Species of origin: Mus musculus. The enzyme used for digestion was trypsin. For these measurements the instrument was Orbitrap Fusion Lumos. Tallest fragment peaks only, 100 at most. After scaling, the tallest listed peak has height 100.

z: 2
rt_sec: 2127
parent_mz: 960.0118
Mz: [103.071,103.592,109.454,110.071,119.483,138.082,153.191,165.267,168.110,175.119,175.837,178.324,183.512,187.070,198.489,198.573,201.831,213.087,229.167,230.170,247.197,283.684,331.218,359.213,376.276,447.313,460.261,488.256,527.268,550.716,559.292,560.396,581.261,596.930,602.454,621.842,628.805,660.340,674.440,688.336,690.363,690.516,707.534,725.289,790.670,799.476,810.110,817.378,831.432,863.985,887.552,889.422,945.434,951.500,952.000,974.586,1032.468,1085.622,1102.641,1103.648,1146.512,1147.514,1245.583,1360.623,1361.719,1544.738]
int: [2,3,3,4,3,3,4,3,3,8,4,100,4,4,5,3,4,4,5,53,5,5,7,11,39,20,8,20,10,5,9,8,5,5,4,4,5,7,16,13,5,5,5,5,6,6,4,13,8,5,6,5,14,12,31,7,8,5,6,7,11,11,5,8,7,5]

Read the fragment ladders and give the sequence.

The 2+ precursor at m/z 960.0118 corresponds to a neutral mass of 1918.009 Da.

y series, C-terminal end first, starting from the mass of water plus a proton (19.018):
y1 376.276: +357.258 = K(+229.16)
y2 447.313: +71.037 = A
y3 560.396: +113.083 = L/I
y4 674.440: +114.044 = N
y6 887.552: +213.112 = a gap that could be G + R, or N + V
y7 974.586: +87.034 = S
y8 1102.641: +128.055 = Q
Whole peptide (MH+) minus the last y ion: 816.38 = a gap, left open

For the b series, read from the N-terminus and start from a proton (1.007):
b1 359.213: +358.206 = E with the terminal +229.16
b2 488.256: +129.043 = E
b3 559.292: +71.036 = A
b4 688.336: +129.044 = E
b5 817.378: +129.042 = E
b6 945.434: +128.056 = Q
b7 1032.468: +87.034 = S
b8 1146.512: +114.044 = N
b9 1245.583: +99.071 = V

The matching sequence is (tmt)-EEAEEQSNVNLAK(tmt), which has a calculated mass of 1918.005 Da. Telling L from I takes more than these masses.

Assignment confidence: very strong
Peak identities:
m/z 376.276: y1
m/z 447.313: y2
m/z 560.396: y3
m/z 674.440: y4
m/z 887.552: y6
m/z 974.586: y7
m/z 1102.641: y8
m/z 359.213: b1
m/z 488.256: b2
m/z 559.292: b3
m/z 688.336: b4
m/z 817.378: b5
m/z 945.434: b6
m/z 1032.468: b7
m/z 1146.512: b8
m/z 1245.583: b9
m/z 1085.622: y8-NH3
m/z 331.218: a1
m/z 460.261: a2
m/z 660.340: a4
m/z 951.500: p-NH3^2
m/z 230.170: intact tag
m/z 1103.648: y8 isotope
m/z 1147.514: b8 isotope